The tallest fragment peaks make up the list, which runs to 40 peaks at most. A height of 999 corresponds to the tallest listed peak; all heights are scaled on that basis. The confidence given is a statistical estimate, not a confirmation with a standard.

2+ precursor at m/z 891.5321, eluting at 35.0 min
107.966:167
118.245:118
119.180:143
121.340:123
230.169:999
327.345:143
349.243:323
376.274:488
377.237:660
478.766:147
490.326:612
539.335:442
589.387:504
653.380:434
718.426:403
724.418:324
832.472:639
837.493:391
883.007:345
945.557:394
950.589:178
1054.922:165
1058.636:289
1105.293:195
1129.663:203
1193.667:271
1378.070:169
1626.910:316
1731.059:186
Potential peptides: {"(+229.16)-FLVENILANYK(+229.16)": "99%"}
PTMs: a TMT 6/10/11-plex tag on the N-terminus and a TMT 6/10/11-plex tag on K11
Share of listed intensity explained: 81%
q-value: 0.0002
Protein: Ras-related protein Rab (RAB32, A0A8V0XTJ4)
Protein's organism: Gallus gallus
Precursor neutral mass: 1781.050 Da
Residues whose order the peaks leave open: none
Peak annotations:
107.966:167 [?]
118.245:118 [?]
119.180:143 [?]
121.340:123 [?]
230.169:999 [cleaved tag]
327.345:143 [?]
349.243:323 [a1]
376.274:488 [y1]
377.237:660 [b1]
478.766:147 [?]
490.326:612 [b2]
539.335:442 [y2]
589.387:504 [b3]
653.380:434 [y3]
718.426:403 [b4]
724.418:324 [y4]
832.472:639 [b5]
837.493:391 [y5]
883.007:345 [prec-NH3 2+]
945.557:394 [b6]
950.589:178 [y6]
1054.922:165 [?]
1058.636:289 [b7]
1105.293:195 [?]
1129.663:203 [b8]
1193.667:271 [y8]
1378.070:169 [?]
1626.910:316 [?]
1731.059:186 [?]

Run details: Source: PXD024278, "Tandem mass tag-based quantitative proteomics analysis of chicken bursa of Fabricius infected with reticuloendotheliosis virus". organism=Gallus gallus. Sample details: strain: specific-pathogen-free chicken; material: bursa of Fabricius; fraction: 5. Digest: trypsin. Instrument = Q Exactive Plus; fragmentation = HCD.